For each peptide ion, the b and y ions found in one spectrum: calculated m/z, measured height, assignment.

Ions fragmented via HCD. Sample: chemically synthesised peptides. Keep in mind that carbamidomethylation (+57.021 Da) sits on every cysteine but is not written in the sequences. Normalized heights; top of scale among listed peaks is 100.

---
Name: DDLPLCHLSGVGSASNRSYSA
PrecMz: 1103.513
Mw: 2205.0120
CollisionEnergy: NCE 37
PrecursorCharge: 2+
ms2:
  231.061: 17  # b2
  344.145: 34  # b3
  441.198: 29  # b4
  554.282: 10  # b5
  583.283: 7  # y5
  697.326: 12  # y6
  714.313: 6  # b6
  784.358: 12  # y7
  826.876: 7  # y16(2+)
  851.372: 18  # b7
  855.396: 10  # y8
  931.944: 20  # y18(2+)
  942.428: 16  # y9
  964.456: 6  # b8
  988.486: 6  # y19(2+)
  999.449: 66  # y10
  1098.517: 15  # y11
  1155.539: 47  # y12
  1207.578: 6  # b11
  1242.571: 100  # y13
  1355.655: 35  # y14
  1492.714: 14  # y15

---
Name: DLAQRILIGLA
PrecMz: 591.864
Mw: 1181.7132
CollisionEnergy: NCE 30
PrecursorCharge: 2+
ms2:
  203.139: 21  # y2
  229.118: 16  # b2
  260.160: 14  # y3
  300.155: 3  # b3
  349.203: 7  # b6(2+)
  373.245: 11  # y4
  405.745: 10  # b7(2+)
  462.287: 3  # b8(2+)
  486.329: 1  # y5
  490.798: 12  # b9(2+)
  584.315: 9  # b5
  697.399: 17  # b6
  755.514: 4  # y7
  810.483: 44  # b7
  883.572: 8  # y8
  923.567: 51  # b8
  954.609: 17  # y9
  980.589: 100  # b9
  1093.673: 5  # b10

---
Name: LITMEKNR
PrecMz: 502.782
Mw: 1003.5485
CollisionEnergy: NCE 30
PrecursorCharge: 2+
ms2:
  175.119: 3  # y1
  227.175: 20  # b2
  289.162: 3  # y2
  328.223: 7  # b3
  339.174: 5  # y5(2+)
  389.697: 45  # y6(2+)
  417.257: 9  # y3
  446.239: 15  # y7(2+)
  546.299: 16  # y4
  677.340: 20  # y5
  778.388: 100  # y6
  891.472: 5  # y7

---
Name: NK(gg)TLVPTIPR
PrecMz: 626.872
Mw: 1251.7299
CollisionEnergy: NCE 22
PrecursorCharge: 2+
ms2:
  175.119: 1  # y1
  272.172: 16  # y2
  357.188: 31  # b2
  385.256: 1  # y3
  458.236: 13  # b3
  486.303: 1  # y4
  569.851: 12  # y9(2+)
  571.320: 10  # b4
  583.356: 100  # y5
  670.388: 60  # b5
  682.425: 19  # y6
  795.509: 18  # y7
  896.556: 45  # y8
  981.573: 11  # b8

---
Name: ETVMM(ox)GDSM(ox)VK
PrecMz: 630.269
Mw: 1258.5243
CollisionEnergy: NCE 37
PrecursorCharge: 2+
ms2:
  147.113: 32  # y1
  231.098: 32  # b2
  246.181: 15  # y2
  330.166: 18  # b3
  393.217: 10  # y3
  400.170: 11  # y7(2+)
  461.206: 2  # b4
  465.690: 16  # y8(2+)
  480.249: 44  # y4
  595.276: 11  # y5
  652.297: 100  # y6
  799.332: 50  # y7
  930.373: 34  # y8
  1029.441: 8  # y9

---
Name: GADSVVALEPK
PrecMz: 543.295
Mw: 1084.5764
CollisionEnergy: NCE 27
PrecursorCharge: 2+
ms2:
  129.066: 23  # b2
  147.113: 3  # y1
  244.093: 20  # b3
  244.166: 53  # y2
  331.125: 16  # b4
  373.208: 15  # y3
  378.237: 1  # y7(2+)
  430.193: 17  # b5
  486.292: 13  # y4
  529.262: 4  # b6
  557.329: 42  # y5
  600.299: 3  # b7
  656.398: 100  # y6
  713.383: 2  # b8
  755.466: 17  # y7
  842.498: 14  # y8
  957.525: 15  # y9

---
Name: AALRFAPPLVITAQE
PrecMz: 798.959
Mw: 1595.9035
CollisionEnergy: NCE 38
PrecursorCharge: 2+
ms2:
  148.060: 5  # y1
  256.166: 2  # b3
  276.119: 33  # y2
  347.156: 9  # y3
  364.216: 87  # b7(2+)
  412.267: 16  # b4
  412.742: 76  # b8(2+)
  448.204: 5  # y4
  469.285: 31  # b9(2+)
  518.819: 21  # b10(2+)
  559.335: 10  # b5
  575.361: 2  # b11(2+)
  625.885: 3  # b12(2+)
  630.372: 52  # b6
  727.425: 7  # b7
  824.478: 1  # b8
  937.562: 100  # b9
  967.546: 4  # y9
  1036.630: 72  # b10
  1149.714: 13  # b11
  1250.762: 8  # b12
  1321.799: 6  # b13